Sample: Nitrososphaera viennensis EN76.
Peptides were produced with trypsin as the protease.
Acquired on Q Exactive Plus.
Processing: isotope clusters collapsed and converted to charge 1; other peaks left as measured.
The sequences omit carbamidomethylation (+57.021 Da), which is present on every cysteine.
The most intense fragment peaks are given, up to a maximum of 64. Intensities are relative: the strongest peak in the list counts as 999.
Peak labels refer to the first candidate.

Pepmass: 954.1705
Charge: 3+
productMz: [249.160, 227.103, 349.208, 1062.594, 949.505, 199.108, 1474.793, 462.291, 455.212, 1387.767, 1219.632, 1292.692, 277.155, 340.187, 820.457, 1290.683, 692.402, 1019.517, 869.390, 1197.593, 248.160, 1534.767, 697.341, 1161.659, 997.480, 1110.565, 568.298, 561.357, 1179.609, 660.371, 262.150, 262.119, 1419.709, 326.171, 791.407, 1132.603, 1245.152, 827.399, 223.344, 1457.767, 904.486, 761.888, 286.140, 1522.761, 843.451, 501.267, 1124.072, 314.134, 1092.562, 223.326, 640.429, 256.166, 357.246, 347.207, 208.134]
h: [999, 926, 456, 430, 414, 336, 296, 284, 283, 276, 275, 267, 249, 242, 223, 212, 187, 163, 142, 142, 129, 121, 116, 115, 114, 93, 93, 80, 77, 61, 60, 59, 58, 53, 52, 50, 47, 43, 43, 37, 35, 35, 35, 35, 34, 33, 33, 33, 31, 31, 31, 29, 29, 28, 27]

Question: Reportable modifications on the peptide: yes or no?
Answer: No, none to report.

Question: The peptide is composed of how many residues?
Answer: It has 25 residues.

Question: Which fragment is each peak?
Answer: 248.16 = y2 | 349.21 = y3 | 462.29 = y4 | 561.36 = y5 | 692.40 = y6 | 820.46 = y7 | 949.51 = y8 | 1062.59 = y9 | 1161.66 = y10 | 1290.68 = y11 | 1387.77 = y12 | 1474.79 = y13 | 1179.61 = y21^2+ | 1292.69 = y23^2+ | 277.16 = b2 | 1457.77 = y13-NH3 | 249.16 = a2 | 199.11 = int. PE-CO | 227.10 = int. PE | 314.13 = int. SPE | 326.17 = int. PEV | 340.19 = int. LPE | 455.21 = int. PEID | 568.30 = int. PEIDL | 697.34 = int. PEIDLE

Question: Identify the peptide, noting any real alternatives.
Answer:
- YLPEIDLEGDKISPEVLEQMVITTK | 99%

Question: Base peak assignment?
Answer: The m/z 249.160 peak is a2, meaning the first 2 residues (YL), charge 1+, minus CO.

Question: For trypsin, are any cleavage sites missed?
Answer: 1: after K11.